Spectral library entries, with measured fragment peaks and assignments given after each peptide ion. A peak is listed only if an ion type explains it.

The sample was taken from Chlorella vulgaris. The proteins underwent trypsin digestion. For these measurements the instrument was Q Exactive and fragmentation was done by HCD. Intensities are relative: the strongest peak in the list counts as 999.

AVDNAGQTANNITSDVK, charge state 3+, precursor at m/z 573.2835
101.071	86 [immonium Q]
129.066	58 [internal AG]
129.102	146 [y1-H2O+]
130.086	98 [y1-NH3+]
143.118	999 [a2+]
145.097	51 [internal TA-CO]
147.113	263 [y1+]
171.113	357 [b2+]
173.092	42 [internal TA]
186.087	169 [internal NA]
200.139	70 [internal NI-CO]
202.082	48 [internal DN-CO]
228.134	43 [internal NI]
229.093	140 [internal NN]
230.077	244 [internal DN]
246.181	410 [y2+]
257.123	52 [internal AGQ]
269.124	59 [internal GQT-H2O]
286.103	68 [internal TSD-H2O]
286.140	63 [b3+]
287.136	41 [internal GQT]
301.114	140 [internal DNA]
304.113	182 [internal TSD]
342.178	47 [internal NNI]
358.134	45 [internal DNAG]
361.208	104 [y3+]
400.183	80 [b4+]
403.184	49 [internal TSDV]
448.240	209 [y4+]
454.196	70 [b5-NH3+]
471.219	160 [b5+]
511.215	43 [b6-NH3+]
528.244	44 [b6+]
531.274	38 [y5-H2O+]
549.287	796 [y5+]
639.276	43 [b7-NH3+]
656.303	43 [b7+]
662.372	209 [y6+]
739.336	53 [b8-H2O+]
757.344	45 [b8+]
776.415	163 [y7+]
873.432	101 [y8-NH3+]
890.456	288 [y8+]
944.465	58 [y9-NH3+]
961.495	99 [y9+]
1045.518	51 [y10-NH3+]
1062.545	84 [y10+]
Match confidence: 99%

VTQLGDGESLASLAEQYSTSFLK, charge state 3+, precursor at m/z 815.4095
101.071	678 [immonium Q]
102.055	191 [immonium E]
120.081	245 [immonium F]
129.102	229 [y1-H2O+]
130.086	244 [y1-NH3+]
136.075	368 [immonium Y]
147.113	457 [y1+]
173.092	192 [internal AE-CO]
173.128	547 [a2+]
183.113	289 [b2-H2O+]
185.129	137 [internal LA]
187.071	175 [internal GE]
201.087	299 [internal AE]
201.123	512 [b2+]
230.113	279 [internal TQ]
240.098	371 [internal EQ-H2O]
254.149	280 [internal SLA-H2O]
258.109	249 [internal EQ]
260.197	398 [y2+]
272.160	184 [internal SLA]
311.170	784 [b3-H2O+]
329.144	191 [internal AEQ]
329.182	430 [b3+]
343.197	145 [internal TQL]
407.266	314 [y3+]
442.268	320 [b4+]
494.297	464 [y4+]
595.345	410 [y5+]
614.315	142 [b6+]
682.378	950 [y6+]
782.365	143 [b8-H2O+]
800.377	231 [b8+]
845.440	999 [y7+]
869.398	476 [b9-H2O+]
887.408	352 [b9+]
955.484	120 [y8-H2O+]
956.471	359 [y8-NH3+]
973.497	613 [y8+]
982.479	157 [b10-H2O+]
1000.494	128 [b10+]
1071.536	135 [b11+]
1084.528	139 [y9-H2O+]
1102.539	830 [y9+]
1140.551	384 [b12-H2O+]
1158.572	152 [b12+]
1173.578	952 [y10+]
1373.692	306 [y12+]
1444.721	168 [y13+]
Match confidence: 99%

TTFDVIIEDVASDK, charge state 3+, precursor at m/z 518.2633
102.055	350 [immonium E]
120.081	954 [immonium F]
129.102	490 [y1-H2O+]
130.086	541 [y1-NH3+]
147.113	430 [y1+]
175.106	222 [a2+]
185.092	163 [b2-H2O+]
203.103	493 [b2+]
262.140	363 [y2+]
344.146	131 [internal EDV]
349.172	827 [y3+]
358.161	152 [internal IED]
362.172	196 [internal FDV]
364.149	293 [internal TFD]
402.198	127 [y4-H2O+]
420.209	817 [y4+]
447.186	237 [b4-H2O+]
465.196	999 [b4+]
536.270	204 [a5+]
546.253	246 [b5-H2O+]
564.268	376 [b5+]
634.304	573 [y6+]
677.350	135 [b6+]
745.336	186 [y7-H2O+]
763.345	752 [y7+]
876.431	404 [y8+]
Match confidence: 99%

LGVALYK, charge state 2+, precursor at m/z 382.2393
129.102	768 [y1-H2O+]
130.086	469 [y1-NH3+]
136.076	345 [immonium Y]
143.118	911 [a2+]
147.113	890 [y1+]
171.113	308 [b2+]
228.134	586 [internal GVA]
270.181	51 [b3+]
284.196	93 [internal VAL]
292.164	118 [y2-H2O+]
310.176	721 [y2+]
313.223	144 [a4+]
341.218	210 [b4+]
423.260	253 [y3+]
476.287	95 [y4-H2O+]
494.297	354 [y4+]
593.365	218 [y5+]
617.367	403 [b6+]
650.386	999 [y6+]
Match confidence: 99%

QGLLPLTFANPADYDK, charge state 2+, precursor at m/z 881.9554
101.071	82 [a1+]
120.081	358 [immonium F]
129.102	180 [y1-H2O+]
130.086	60 [y1-NH3+]
136.076	327 [immonium Y]
147.113	120 [y1+]
158.093	66 [a2+]
168.076	100 [b2-H2O+]
169.061	60 [b2-NH3+]
169.097	93 [internal PA]
183.149	211 [internal LP-CO]
186.088	322 [b2+]
211.144	143 [internal LP]
212.103	66 [internal NP]
249.123	56 [internal TF]
271.176	140 [a3+]
281.161	123 [b3-H2O+]
282.143	185 [b3-NH3+]
284.125	68 [internal PAD]
299.172	999 [b3+]
312.190	65 [internal PLT]
394.246	107 [b4-H2O+]
395.232	65 [b4-NH3+]
425.205	59 [y3+]
562.212	72 [internal PADYD]
676.333	78 [y12++]
708.322	327 [y6+]
822.356	115 [y7+]
893.403	91 [y8+]
1040.474	103 [y9+]
1141.518	120 [y10+]
1351.651	415 [y12+]
Match confidence: 99%